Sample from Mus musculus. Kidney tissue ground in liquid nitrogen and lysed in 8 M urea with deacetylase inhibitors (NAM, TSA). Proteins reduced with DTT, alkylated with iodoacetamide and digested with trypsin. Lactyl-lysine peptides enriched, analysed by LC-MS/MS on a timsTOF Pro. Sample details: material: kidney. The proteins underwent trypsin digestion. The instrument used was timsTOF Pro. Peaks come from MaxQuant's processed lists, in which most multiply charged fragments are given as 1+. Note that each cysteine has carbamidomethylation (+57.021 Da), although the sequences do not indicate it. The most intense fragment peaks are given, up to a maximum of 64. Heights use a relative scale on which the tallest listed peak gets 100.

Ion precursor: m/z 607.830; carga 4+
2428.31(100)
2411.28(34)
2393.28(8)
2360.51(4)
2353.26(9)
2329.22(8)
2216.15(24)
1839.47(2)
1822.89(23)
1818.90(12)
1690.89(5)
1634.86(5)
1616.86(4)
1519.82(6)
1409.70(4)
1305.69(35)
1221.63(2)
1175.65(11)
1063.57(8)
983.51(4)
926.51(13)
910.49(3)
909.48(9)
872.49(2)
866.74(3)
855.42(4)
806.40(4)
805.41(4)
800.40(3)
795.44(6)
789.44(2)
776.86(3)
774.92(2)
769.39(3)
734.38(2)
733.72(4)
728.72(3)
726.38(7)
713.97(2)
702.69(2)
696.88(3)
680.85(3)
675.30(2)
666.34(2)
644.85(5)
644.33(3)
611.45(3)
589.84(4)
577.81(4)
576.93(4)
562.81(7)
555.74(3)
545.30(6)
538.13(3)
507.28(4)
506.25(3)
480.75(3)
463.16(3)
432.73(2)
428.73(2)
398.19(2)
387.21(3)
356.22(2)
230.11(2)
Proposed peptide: VILHTSSGNK(hib)EIISHISQHGGK
Estimated confidence: 40%
Peak assignments:
356.22 int(EII)
507.28 y13+++
545.30 y14+++
644.85 y12-NH3++
726.38 y7+
774.92 b14-NH3++
795.44 b8+
909.48 b9+
983.51 y18++
1063.57 y10+
1305.69 y12+
1519.82 y13+
1616.86 y14-NH3+
1690.89 y15+
2216.15 y20+
2329.22 y21+
2428.31 precursor+